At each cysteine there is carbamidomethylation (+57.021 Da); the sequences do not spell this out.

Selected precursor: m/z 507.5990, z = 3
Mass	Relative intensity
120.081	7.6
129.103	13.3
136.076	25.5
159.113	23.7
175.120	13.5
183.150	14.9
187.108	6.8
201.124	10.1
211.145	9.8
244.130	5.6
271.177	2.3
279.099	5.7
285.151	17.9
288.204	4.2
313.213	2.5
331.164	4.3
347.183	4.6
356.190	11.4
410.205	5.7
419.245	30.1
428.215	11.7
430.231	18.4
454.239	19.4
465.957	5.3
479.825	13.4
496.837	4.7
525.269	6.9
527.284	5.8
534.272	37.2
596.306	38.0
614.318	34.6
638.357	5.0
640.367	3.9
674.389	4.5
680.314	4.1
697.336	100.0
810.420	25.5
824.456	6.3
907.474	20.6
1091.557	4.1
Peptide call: SVKDPSPLYDMLR
Conf.: very strong, 99%
Mass error: +3.1 ppm | Explained intensity: 82%
Assignments:
- imm Y, 136.076
- a2, 159.113
- y1, 175.120
- int PL-CO, 183.150
- b2, 187.108
- int PL, 211.145
- int KD, 244.130
- y2-NH3, 271.177
- int YD, 279.099
- y2, 288.204
- b7-H2O^2, 347.183
- b7^2, 356.190
- y3, 419.245
- int KDPS, 428.215
- b4, 430.231
- y7^2, 454.239
- b5, 527.284
- y4, 534.272
- b6-H2O, 596.306
- b6, 614.318
- y5-NH3, 680.314
- y5, 697.336
- y6, 810.420
- b8, 824.456
- y7, 907.474
- y9, 1091.557

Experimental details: The biological material was derived from Homo sapiens. Fragmentation was carried out by HCD.